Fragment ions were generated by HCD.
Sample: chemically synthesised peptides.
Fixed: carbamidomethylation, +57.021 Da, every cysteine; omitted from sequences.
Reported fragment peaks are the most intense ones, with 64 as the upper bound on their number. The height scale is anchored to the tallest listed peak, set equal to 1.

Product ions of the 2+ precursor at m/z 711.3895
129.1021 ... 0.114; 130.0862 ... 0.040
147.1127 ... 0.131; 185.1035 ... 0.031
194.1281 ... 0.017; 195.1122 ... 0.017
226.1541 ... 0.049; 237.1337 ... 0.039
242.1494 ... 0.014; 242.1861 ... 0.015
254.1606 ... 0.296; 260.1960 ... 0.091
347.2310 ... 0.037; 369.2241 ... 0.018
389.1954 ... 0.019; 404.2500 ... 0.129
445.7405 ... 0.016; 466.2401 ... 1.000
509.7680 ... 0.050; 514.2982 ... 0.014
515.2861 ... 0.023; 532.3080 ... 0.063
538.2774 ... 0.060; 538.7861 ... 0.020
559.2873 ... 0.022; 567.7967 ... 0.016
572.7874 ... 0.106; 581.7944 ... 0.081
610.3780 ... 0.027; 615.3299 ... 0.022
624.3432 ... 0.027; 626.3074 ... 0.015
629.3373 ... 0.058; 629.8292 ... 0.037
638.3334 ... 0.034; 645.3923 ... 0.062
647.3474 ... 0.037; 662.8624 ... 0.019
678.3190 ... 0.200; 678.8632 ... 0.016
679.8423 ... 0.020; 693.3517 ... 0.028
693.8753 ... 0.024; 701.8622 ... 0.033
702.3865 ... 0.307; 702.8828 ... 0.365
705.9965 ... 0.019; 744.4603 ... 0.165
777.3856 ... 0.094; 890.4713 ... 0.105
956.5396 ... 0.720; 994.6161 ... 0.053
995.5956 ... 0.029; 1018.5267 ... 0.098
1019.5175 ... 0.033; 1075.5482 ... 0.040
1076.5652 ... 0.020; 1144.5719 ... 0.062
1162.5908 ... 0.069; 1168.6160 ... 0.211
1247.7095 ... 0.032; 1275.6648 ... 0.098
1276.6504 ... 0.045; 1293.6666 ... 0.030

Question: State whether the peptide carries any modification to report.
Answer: No, there is none to report.

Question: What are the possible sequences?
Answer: PRPDPDVLQGSLK
Confidence: 99%

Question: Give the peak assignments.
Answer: 129.1021 y1-H2O, 130.0862 y1-NH3, 147.1127 y1, 237.1337 b2-NH3, 242.1494 internal LQ, 242.1861 y2-H2O, 254.1606 b2, 260.1960 y2, 347.2310 y3, 389.1954 b7^2, 404.2500 y4, 445.7405 b8^2, 466.2401 b4, 509.7680 b9^2, 514.2982 y5-H2O, 515.2861 y5-NH3, 532.3080 y5, 538.2774 b10^2, 572.7874 b11-H2O^2, 581.7944 b11^2, 629.3373 b12-H2O^2, 629.8292 b12-NH3^2, 638.3334 b12^2, 645.3923 y6, 662.8624 y12^2, 678.3190 b6, 702.3865 precursor-H2O^2, 702.8828 precursor-NH3^2, 744.4603 y7, 777.3856 b7, 890.4713 b8, 956.5396 y9, 1018.5267 b9, 1075.5482 b10, 1144.5719 b11-H2O, 1162.5908 b11, 1168.6160 y11, 1275.6648 b12

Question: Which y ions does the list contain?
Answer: y1, y2, y3, y4, y5, y6, y7, y9, y11 and y12.

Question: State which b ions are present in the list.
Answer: b2, b4, b6, b7, b8, b9, b10, b11 and b12.